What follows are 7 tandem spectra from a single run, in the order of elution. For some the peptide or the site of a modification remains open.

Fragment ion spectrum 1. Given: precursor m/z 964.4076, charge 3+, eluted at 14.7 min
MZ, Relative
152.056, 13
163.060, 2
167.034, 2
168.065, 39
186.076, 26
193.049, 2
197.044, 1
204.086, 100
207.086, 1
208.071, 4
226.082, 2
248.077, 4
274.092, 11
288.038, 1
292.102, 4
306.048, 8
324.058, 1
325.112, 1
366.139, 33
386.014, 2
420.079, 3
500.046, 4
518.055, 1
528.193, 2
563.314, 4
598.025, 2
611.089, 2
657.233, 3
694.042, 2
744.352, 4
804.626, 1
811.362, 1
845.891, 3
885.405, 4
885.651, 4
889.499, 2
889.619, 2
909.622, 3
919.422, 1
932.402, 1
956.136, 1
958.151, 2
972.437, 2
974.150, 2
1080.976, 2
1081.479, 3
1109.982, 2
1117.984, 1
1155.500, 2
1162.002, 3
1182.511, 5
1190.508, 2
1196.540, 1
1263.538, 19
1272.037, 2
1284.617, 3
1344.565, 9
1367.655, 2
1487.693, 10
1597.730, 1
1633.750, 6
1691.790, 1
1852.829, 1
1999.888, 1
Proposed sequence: unknown

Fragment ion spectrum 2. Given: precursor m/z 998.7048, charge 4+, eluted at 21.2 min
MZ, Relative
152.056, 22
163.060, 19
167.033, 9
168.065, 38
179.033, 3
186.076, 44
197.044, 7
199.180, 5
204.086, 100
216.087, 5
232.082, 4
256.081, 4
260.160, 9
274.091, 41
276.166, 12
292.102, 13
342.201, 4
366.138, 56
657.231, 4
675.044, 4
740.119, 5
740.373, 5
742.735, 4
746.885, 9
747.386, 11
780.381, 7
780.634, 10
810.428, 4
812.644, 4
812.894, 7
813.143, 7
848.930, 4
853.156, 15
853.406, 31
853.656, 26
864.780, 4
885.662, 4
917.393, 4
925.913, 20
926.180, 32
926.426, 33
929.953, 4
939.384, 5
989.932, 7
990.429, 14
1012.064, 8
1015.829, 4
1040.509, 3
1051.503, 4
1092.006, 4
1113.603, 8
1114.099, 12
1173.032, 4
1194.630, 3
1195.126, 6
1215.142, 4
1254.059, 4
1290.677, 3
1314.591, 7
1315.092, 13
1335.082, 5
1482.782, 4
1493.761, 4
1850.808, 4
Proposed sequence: none found

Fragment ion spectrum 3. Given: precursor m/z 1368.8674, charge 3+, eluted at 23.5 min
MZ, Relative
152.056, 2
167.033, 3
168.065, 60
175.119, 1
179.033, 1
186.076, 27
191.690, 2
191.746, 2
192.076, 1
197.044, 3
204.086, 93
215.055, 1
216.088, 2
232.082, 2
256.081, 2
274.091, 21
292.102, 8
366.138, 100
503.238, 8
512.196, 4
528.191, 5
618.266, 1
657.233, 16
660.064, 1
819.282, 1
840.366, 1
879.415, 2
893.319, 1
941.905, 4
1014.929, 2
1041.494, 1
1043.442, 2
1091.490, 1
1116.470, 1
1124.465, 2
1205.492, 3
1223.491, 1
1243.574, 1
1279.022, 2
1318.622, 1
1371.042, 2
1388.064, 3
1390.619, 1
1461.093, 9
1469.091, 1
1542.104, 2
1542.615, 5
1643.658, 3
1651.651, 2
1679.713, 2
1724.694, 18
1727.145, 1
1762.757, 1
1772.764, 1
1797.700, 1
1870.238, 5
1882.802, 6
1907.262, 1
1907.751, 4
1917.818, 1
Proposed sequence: C[+57.0215]KGN[+2424.8671]ESSLWDC[+57.0215]PAR
Match confidence: 0.90
Annotation: 175.119 (y1) | 503.238 (y4) | 618.266 (y5) | 1091.490 (y9) | 168.065 (HexNAc-2H2O oxonium) | 186.076 (HexNAc-H2O oxonium) | 204.086 (HexNAc oxonium) | 274.091 (NeuAc-H2O oxonium) | 292.102 (NeuAc oxonium) | 366.138 (HexHexNAc oxonium) | 512.196 (HexHexNAcFuc oxonium) | 528.191 (Hex2HexNAc oxonium) | 657.233 (HexHexNAcNeuAc oxonium) | 840.366 (Y0^2) | 941.905 (Y1^2) | 1014.929 (Y1+Fuc^2) | 1043.442 (Y2^2) | 1116.470 (Y2+Fuc^2) | 1124.465 (Y3^2) | 1205.492 (Y4^2) | 1679.713 (Y0) | 1882.802 (Y1)

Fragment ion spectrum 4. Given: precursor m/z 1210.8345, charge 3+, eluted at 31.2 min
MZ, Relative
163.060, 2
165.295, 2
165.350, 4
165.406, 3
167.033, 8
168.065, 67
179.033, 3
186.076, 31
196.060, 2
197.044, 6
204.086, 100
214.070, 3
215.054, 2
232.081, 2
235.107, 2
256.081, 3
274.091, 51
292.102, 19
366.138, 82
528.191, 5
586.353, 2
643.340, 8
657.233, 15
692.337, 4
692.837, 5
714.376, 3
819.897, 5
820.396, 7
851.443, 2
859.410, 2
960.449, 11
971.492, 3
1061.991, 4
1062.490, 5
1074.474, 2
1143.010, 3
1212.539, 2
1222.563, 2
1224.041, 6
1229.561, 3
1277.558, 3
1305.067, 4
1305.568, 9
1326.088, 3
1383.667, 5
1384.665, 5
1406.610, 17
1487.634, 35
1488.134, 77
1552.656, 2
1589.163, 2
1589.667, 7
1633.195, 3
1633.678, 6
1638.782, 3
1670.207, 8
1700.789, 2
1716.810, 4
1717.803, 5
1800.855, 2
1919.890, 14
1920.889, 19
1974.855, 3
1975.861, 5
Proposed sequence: SFMVN[+1913.6770]WTHAPGNVEK
Match confidence: 0.90
Annotation: 643.340 (y6) | 714.376 (y7) | 851.443 (y8) | 235.107 (b2) | 1074.474 (b9) | 168.065 (HexNAc-2H2O oxonium) | 186.076 (HexNAc-H2O oxonium) | 204.086 (HexNAc oxonium) | 274.091 (NeuAc-H2O oxonium) | 292.102 (NeuAc oxonium) | 366.138 (HexHexNAc oxonium) | 528.191 (Hex2HexNAc oxonium) | 657.233 (HexHexNAcNeuAc oxonium) | 960.449 (Y1^2) | 1061.991 (Y2^2) | 1143.010 (Y3^2) | 1224.041 (Y4^2) | 1305.067 (Y5^2) | 1716.810 (Y0) | 1919.890 (Y1) | 1062.490 (Y2^2 M+1) | 1305.568 (Y5^2 M+1) | 1717.803 (Y0 M+1) | 1920.889 (Y1 M+1)

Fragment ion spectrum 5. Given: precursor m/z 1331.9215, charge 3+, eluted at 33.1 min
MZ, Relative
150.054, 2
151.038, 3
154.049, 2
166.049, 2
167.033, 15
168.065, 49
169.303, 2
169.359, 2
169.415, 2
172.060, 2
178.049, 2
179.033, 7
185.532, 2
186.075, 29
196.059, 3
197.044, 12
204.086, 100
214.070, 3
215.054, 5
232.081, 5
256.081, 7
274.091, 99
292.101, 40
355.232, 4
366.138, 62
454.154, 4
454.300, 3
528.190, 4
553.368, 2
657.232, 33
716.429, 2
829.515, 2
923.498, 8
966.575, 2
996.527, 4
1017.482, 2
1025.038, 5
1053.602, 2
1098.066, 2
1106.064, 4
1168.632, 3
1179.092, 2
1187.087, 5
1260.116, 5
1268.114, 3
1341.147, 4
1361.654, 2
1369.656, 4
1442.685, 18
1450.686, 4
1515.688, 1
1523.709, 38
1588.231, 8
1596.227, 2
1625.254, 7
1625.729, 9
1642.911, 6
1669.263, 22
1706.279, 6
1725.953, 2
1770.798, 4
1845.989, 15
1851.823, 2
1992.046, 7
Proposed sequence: not identified

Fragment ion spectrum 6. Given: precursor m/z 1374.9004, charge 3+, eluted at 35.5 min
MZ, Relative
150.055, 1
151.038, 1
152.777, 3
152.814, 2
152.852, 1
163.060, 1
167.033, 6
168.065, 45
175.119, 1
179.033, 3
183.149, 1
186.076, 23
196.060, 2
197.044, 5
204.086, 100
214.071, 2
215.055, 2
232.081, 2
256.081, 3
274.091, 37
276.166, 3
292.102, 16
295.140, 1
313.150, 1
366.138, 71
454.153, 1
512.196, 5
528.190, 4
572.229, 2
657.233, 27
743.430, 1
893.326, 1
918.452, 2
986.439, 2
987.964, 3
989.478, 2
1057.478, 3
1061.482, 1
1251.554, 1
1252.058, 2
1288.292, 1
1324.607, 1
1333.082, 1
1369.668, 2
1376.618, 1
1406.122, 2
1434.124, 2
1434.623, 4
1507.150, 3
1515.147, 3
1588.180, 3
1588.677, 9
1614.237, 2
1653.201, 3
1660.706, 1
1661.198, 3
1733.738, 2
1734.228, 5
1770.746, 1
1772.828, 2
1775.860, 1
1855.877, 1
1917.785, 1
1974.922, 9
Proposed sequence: VC[+57.0215]QDC[+57.0215]PLLAPLN[+2350.8304]DTR
Match confidence: 0.90
Annotation: 175.119 (y1) | 276.166 (y2) | 986.439 (b8) | 1057.478 (b9) | 168.065 (HexNAc-2H2O oxonium) | 186.076 (HexNAc-H2O oxonium) | 204.086 (HexNAc oxonium) | 274.091 (NeuAc-H2O oxonium) | 292.102 (NeuAc oxonium) | 366.138 (HexHexNAc oxonium) | 512.196 (HexHexNAcFuc oxonium) | 528.190 (Hex2HexNAc oxonium) | 657.233 (HexHexNAcNeuAc oxonium) | 987.964 (Y1^2) | 1251.554 (Y4^2) | 1974.922 (Y1) | 1252.058 (Y4^2 M+1)

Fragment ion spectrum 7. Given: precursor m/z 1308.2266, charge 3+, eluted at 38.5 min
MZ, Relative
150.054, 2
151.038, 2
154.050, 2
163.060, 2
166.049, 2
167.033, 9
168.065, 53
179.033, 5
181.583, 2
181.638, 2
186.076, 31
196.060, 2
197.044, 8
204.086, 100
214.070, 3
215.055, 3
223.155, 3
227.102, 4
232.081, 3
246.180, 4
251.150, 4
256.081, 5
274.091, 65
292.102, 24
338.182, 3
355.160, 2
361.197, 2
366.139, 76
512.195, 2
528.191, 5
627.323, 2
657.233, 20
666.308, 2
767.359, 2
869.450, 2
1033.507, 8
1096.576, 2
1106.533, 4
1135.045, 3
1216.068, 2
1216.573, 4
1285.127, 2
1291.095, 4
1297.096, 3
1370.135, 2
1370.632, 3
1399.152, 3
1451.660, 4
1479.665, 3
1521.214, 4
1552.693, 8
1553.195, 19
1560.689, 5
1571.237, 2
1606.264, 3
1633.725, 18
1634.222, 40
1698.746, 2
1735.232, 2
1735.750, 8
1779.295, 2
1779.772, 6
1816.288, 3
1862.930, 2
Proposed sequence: HLQTFLEN[+2059.7349]ITSSMDVK
Match confidence: 0.90
Annotation: 246.180 (y2) | 666.308 (y6) | 767.359 (y7) | 251.150 (b2) | 627.323 (b5) | 869.450 (b7) | 1096.576 (b9) | 361.197 (b3-18) | 223.155 (a2) | 168.065 (HexNAc-2H2O oxonium) | 186.076 (HexNAc-H2O oxonium) | 204.086 (HexNAc oxonium) | 274.091 (NeuAc-H2O oxonium) | 292.102 (NeuAc oxonium) | 366.139 (HexHexNAc oxonium) | 512.195 (HexHexNAcFuc oxonium) | 528.191 (Hex2HexNAc oxonium) | 657.233 (HexHexNAcNeuAc oxonium) | 1033.507 (Y1^2) | 1106.533 (Y1+Fuc^2) | 1135.045 (Y2^2) | 1216.068 (Y3^2) | 1297.096 (Y4^2) | 1862.930 (Y0) | 1216.573 (Y3^2 M+1)

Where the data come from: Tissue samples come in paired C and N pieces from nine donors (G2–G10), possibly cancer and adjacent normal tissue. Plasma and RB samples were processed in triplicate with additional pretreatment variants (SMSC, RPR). The proteins had been digested by trypsin. For these spectra the fragmentation method was HCD.